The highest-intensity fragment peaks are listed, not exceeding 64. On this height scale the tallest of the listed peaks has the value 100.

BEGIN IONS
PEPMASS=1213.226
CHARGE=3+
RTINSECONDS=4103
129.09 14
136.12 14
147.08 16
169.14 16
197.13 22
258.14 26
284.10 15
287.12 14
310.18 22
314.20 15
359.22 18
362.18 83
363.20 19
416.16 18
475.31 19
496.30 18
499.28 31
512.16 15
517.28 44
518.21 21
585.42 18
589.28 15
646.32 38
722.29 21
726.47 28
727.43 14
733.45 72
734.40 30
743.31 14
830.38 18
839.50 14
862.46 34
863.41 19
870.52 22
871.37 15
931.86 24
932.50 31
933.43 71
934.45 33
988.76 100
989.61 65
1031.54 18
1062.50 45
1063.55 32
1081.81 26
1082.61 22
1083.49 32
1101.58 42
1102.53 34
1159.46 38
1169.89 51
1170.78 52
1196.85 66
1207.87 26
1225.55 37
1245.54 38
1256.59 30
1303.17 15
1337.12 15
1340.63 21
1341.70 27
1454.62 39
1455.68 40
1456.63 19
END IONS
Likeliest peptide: SAQETPESSLAGSPDTESPVLVNDYEAESGNISQK picked at isotope +1 (confidence 65%) / SAQETPESSLAGSPDTESPVLVN[Deamidated]DYEAESGNISQK (confidence 15%)
The extra dalton could be deamidation or an isotope peak.
Protein: Pericentriolar material 1 protein (Pcm1, Q9R0L6) | Location: 1924-1958 | Organism: Mus musculus | Measured neutral mass: 3636.656 Da (M+1 peak)
Ions assigned (first sequence):
y1 +K: 147.08
y3 +SQ: 362.18
y4 +I: 475.31
y5 +N: 589.28
y6 +G: 646.32
y7 +S: 733.45
y8 +E: 862.46
y9 +A: 933.43
y10 +E: 1062.50
y11 +Y: 1225.55
y12 +D: 1340.63
y13 +N: 1454.62
y17^2: 931.86
y22^2: 1196.85
b3 +SAQ: 287.12
b4 +E: 416.16
b5 +T: 517.28
b7 +PE: 743.31
b8 +S: 830.38
b11 +SLA: 1101.58
b13 +GS: 1245.54
y1-H2O: 129.09
y2-NH3: 258.14
b11-H2O or b22-H2O^2: 1083.49
imm(Y): 136.12
y3 M+1: 363.20
y7 M+1: 734.40
y8 M+1: 863.41
y9 M+1: 934.45
y10 M+1: 1063.55
b11 M+1: 1102.53
y13 M+1: 1455.68

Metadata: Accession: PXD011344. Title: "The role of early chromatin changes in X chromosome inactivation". The sample originates from Mus musculus. Sample details: strain: TX1072 female embryonic stem cell line or derived clone; material: embryonic stem cell nuclear extract; extract: anti-FLAG immunoprecipitation, on-bead digest. The sample was digested using trypsin. Data were collected with HCD fragmentation on Orbitrap Fusion. Low-resolution MS/MS; allow 0.5 m/z on fragment masses.